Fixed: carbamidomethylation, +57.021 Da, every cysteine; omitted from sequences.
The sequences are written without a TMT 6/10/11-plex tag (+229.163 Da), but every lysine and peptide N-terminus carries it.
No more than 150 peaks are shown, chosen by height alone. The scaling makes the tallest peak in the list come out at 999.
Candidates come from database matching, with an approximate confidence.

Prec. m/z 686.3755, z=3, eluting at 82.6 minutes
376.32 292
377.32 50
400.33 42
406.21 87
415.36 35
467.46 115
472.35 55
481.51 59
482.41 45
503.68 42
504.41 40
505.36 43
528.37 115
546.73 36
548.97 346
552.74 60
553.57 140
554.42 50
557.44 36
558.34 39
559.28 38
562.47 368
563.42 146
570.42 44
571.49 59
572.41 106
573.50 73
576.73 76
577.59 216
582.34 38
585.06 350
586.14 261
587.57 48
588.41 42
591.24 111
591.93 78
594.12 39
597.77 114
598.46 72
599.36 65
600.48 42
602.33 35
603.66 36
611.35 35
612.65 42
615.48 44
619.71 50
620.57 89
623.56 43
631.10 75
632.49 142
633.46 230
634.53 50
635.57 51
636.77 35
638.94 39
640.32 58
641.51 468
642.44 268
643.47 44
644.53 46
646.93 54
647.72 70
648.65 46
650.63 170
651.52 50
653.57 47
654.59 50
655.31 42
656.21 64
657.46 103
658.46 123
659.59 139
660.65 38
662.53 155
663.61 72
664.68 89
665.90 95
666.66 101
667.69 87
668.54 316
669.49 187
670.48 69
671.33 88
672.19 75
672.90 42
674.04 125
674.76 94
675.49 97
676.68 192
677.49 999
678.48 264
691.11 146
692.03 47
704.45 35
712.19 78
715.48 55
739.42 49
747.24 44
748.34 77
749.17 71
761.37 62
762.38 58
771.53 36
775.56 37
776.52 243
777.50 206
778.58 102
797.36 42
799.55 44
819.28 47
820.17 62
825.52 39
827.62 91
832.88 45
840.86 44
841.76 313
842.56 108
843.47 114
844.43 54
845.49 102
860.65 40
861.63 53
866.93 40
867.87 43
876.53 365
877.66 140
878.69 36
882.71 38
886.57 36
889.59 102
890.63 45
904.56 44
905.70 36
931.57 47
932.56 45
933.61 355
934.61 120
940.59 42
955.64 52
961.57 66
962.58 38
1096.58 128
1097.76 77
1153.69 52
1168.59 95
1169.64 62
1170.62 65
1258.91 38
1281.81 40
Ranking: {"VYGIDVGYGQVDWK": 0.99}
Error: +0.6 ppm; Intensity explained: 39%; Bonds covered: 9 of 13; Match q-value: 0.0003; Species: Synechococcus elongatus; Order taken from the database: V1-I4, D5-V6
Matched peaks:
- y(1), 376.32
- y(1) iso1, 377.32
- b(7)++, 467.46
- b(8)++, 548.97
- y(2), 562.47
- y(2) iso1, 563.42
- b(9)++, 577.59
- y(8)++, 591.24
- b(10)++, 641.51
- b(4), 662.53
- b(4) iso1, 663.61
- y(3), 677.49
- y(3) iso1, 678.48
- b(11)++, 691.11
- y(4), 776.52
- b(13)++, 841.76
- b(6), 876.53
- b(6) iso1, 877.66
- y(5)-H2O, 886.57
- y(5), 904.56
- b(7), 933.61
- b(7) iso1, 934.61
- y(6), 961.57
- y(6) iso1, 962.58
- b(8), 1096.58
- b(8) iso1, 1097.76
- b(9), 1153.69
- b(10), 1281.81

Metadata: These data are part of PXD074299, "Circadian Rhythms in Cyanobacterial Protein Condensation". The sample derives from Synechococcus elongatus PCC 7942 = FACHB-805. The study asks how the circadian clock controls glycogen metabolism in the cyanobacterium Synechococcus elongatus PCC 7942, focusing on rhythmic condensation of glycogen synthase GlgA. Cells collected at dawn and dusk were separated into insoluble pellet and soluble supernatant fractions, and their proteomes were compared by TMT-labelled quantitative proteomics. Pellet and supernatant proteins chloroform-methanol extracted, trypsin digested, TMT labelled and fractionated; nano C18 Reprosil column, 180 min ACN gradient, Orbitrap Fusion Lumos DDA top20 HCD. Conditions of this sample: strain: PCC 7942; time: dawn; extract: insoluble pellet fraction. Proteins were subjected to digestion with trypsin. Fragmentation was carried out by CID, with Orbitrap Fusion Lumos as the instrument. The fragment scans are low resolution (about ±0.5 m/z).